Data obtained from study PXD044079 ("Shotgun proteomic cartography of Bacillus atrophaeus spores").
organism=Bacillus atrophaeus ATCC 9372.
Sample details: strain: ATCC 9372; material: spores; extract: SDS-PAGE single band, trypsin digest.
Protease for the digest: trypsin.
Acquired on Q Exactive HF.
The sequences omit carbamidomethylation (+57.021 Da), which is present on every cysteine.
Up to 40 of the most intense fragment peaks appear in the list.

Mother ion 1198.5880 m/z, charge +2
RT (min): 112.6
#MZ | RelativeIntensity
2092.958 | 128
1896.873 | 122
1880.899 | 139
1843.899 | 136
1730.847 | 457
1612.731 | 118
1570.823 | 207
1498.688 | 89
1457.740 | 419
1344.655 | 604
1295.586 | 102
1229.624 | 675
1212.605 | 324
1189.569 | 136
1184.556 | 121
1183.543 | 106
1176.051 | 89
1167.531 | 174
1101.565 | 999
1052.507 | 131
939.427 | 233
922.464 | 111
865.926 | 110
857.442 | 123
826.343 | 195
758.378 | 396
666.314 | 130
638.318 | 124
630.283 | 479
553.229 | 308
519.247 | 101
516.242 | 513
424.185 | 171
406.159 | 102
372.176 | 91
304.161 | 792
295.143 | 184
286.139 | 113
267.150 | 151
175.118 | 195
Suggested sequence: FFEEICLLDQPFVKNPDER (99%)
Elemental formula: C109H162N26O33S
Theoretical neutral mass: 2395.1518 Da
Precursor mass error: +4.0 ppm
Intensity explained: 88%
Backbone bonds with an ion: 15 of 18
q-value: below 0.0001
Species: Bacillus atrophaeus
Neutral mass: 2395.161 Da
Stretches of unproven order: P11-F12, P16-D17
Fragment assignments: {"y(1)": 175.118, "a(2)": 267.150, "b(2)": 295.143, "y(2)": 304.161, "int(EEI)": 372.176, "int(FEE)": 406.159, "b(3)": 424.185, "y(4)": 516.242, "int(FEEI)": 519.247, "b(4)": 553.229, "y(5)": 630.283, "a(5)": 638.318, "b(5)": 666.314, "y(6)": 758.378, "b(6)": 826.343, "y(7)": 857.442, "y(14)²⁺": 865.926, "y(15)²⁺": 922.464, "b(7)": 939.427, "b(8)": 1052.507, "y(9)": 1101.565, "b(9)": 1167.531, "precursor-H2O²⁺": 1189.569, "y(10)-NH3": 1212.605, "y(10)": 1229.624, "b(10)": 1295.586, "y(11)": 1344.655, "y(12)": 1457.740, "y(13)": 1570.823, "y(14)": 1730.847}